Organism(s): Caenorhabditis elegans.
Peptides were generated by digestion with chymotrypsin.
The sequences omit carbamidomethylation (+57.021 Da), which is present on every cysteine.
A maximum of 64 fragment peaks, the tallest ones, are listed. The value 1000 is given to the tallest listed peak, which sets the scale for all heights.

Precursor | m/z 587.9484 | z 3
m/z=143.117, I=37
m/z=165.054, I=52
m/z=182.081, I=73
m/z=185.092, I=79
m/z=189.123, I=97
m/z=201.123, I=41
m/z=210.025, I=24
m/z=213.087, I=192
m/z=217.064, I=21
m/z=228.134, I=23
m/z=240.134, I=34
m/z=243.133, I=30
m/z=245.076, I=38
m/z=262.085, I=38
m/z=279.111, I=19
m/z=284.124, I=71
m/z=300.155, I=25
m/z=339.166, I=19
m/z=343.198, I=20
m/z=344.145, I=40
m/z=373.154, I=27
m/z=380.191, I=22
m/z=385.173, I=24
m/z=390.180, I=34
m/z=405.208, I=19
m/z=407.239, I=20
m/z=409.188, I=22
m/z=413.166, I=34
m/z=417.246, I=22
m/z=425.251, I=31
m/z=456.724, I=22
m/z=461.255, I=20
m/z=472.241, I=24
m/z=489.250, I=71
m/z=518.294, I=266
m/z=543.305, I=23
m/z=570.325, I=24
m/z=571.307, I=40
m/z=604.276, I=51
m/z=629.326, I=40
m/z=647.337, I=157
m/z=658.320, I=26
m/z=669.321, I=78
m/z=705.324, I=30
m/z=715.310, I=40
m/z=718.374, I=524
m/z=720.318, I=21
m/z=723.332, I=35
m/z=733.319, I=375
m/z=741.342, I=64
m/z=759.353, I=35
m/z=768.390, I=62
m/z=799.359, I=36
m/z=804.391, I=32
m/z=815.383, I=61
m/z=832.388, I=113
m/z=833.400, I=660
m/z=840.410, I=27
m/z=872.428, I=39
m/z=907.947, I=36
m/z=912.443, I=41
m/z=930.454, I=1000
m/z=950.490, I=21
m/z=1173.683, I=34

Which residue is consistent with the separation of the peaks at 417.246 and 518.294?
The residue mass of threonine (T) is 101.048, which matches the gap of 101.048.

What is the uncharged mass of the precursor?
1760.823 Da, where the mass equals 3 times (m/z − 1.00728).

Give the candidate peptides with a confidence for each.
M[+15.9949]NKVDEVPDAETREL - very strong, 99%

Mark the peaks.
y3 +REL	417.246
y4 +T	518.294
y5 +E	647.337
y6 +A	718.374
y7 +D	833.400
y8 +P	930.454
b2 +M[+15.9949]N	262.085
b3 +K	390.180
b4 +V	489.250
b5 +D	604.276
b6 +E	733.319
b7 +V	832.388
y2-H2O	243.133
y5-H2O	629.326
y7-H2O	815.383
y8-H2O	912.443
y8-H2O^2+	456.724
b3-NH3	373.154
b4-CH4SO	425.251
b6-CH4SO	669.321
b6-H2O	715.310
b7-CH4SO	768.390
a4	461.255
a6	705.324
a7	804.391
internal PD-CO	185.092
internal PD	213.087
internal DE	245.076
internal PDA	284.124
internal KVD	343.198
internal VDE	344.145
internal PDAE	413.166
internal KVDE	472.241